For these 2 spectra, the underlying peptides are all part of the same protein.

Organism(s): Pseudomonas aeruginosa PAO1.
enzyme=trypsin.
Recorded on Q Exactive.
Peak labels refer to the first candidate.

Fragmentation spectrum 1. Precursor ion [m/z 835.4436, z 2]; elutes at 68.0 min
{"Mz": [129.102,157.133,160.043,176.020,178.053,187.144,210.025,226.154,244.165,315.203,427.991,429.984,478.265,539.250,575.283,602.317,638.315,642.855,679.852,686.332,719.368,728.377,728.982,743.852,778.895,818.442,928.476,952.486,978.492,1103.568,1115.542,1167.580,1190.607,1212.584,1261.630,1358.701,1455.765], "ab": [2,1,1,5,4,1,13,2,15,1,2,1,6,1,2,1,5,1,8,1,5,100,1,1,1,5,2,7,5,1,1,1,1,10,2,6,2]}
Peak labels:
mz,ion
129.102,y1-H2O
187.144,a2
226.154,y2-H2O
244.165,y2
315.203,y3
478.265,y4
539.250,int. PPASGE
575.283,y5-H2O
679.852,y13++
719.368,y14-H2O++
728.377,y14++
778.895,y15++
818.442,y7
1103.568,y10
1190.607,y11
1261.630,y12
1358.701,y13
1455.765,y14
Proposed peptide: LTPPASGEVPKDYAPK [almost certain, 99%]

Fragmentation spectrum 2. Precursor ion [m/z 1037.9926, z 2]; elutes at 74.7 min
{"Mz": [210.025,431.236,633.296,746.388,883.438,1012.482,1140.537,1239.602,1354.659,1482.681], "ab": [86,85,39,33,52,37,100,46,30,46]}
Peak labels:
mz,ion
431.236,y4
633.296,y6
746.388,y7
883.438,y8
1012.482,y9
1140.537,y10
1239.602,y11
1482.681,y13
Proposed peptide: LTQSYQDVQEHLSDGAQR [almost certain, 99%]

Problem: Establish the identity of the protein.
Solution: Z-ring associated protein G (PA4441, Q9HVX4).

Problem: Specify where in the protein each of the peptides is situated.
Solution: LTQSYQDVQEHLSDGAQR (69-86), LTPPASGEVPKDYAPK (115-130).

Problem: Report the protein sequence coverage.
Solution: The coverage comes to 34 of 148 residues, or 23%.